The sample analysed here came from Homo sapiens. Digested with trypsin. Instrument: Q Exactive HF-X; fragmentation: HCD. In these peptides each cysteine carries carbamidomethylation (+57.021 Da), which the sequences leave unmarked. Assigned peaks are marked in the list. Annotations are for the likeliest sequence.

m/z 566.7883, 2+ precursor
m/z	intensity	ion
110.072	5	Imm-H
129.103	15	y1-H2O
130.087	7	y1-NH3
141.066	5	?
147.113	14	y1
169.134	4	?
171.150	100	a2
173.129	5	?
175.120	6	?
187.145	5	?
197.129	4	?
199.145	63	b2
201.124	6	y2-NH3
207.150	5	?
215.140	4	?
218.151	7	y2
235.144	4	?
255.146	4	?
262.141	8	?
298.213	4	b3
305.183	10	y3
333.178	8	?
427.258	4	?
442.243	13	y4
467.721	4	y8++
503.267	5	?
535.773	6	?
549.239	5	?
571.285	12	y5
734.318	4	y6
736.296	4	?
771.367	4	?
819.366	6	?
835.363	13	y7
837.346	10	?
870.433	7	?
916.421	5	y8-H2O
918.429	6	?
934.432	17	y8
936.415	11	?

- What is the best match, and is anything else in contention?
  VVVTM[Dioxidation]EHSAK 90%

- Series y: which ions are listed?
  y1, y2, y3, y4, y5, y6, y7 and y8.